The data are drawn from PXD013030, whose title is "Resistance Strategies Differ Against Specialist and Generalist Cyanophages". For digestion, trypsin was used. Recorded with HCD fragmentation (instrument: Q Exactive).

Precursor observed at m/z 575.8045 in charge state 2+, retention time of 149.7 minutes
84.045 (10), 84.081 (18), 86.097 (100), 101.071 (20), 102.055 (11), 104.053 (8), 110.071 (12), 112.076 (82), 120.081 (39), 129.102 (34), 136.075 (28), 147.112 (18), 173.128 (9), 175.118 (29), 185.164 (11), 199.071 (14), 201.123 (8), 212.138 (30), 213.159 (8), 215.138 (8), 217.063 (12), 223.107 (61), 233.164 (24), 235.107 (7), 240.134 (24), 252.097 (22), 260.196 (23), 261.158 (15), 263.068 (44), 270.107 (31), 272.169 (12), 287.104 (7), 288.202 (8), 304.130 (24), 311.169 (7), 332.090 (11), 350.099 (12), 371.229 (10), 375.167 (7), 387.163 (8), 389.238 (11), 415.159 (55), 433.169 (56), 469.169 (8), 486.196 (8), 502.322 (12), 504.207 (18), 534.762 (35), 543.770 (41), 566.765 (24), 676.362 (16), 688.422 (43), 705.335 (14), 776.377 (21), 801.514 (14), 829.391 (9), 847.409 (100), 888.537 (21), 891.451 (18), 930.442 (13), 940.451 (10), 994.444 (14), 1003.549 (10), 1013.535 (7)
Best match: M[+15.9949]DSISVIELK, very high
Modified residues: oxidation on M1 | Molecular formula: C49H87N11O18S | Error: -0.6 ppm | Intensity explained: 28% | Cleavages seen: 7 of 9 | Observed mass: 1149.594 Da
Peaks accounted for:
84.045 10 imm(E-H2O)
84.081 18 imm(K-NH3)
86.097 100 imm(L/I)
101.071 20 ?
102.055 11 imm(E)
104.053 8 imm(M)
110.071 12 ?
112.076 82 ?
120.081 39 ?
129.102 34 y1-H2O
136.075 28 ?
147.112 18 y1
173.128 9 ?
175.118 29 ?
185.164 11 ?
199.071 14 b2-CH4SO
201.123 8 ?
212.138 30 ?
213.159 8 ?
215.138 8 ?
217.063 12 ?
223.107 61 ?
233.164 24 ?
235.107 7 ?
240.134 24 ?
252.097 22 ?
260.196 23 y2
261.158 15 ?
263.068 44 b2
270.107 31 ?
272.169 12 ?
287.104 7 ?
288.202 8 ?
304.130 24 ?
311.169 7 ?
332.090 11 b3-H2O
350.099 12 b3
371.229 10 y3-H2O
375.167 7 ?
387.163 8 ?
389.238 11 y3
415.159 55 ?
433.169 56 ?
469.169 8 ?
486.196 8 ?
502.322 12 y4
504.207 18 ?
534.762 35 ?
543.770 41 ?
566.765 24 ?
676.362 16 ?
688.422 43 y6
705.335 14 ?
776.377 21 ?
801.514 14 ?
829.391 9 ?
847.409 100 ?
888.537 21 y8
891.451 18 ?
930.442 13 ?
940.451 10 ?
994.444 14 ?
1003.549 10 ?
1013.535 7 ?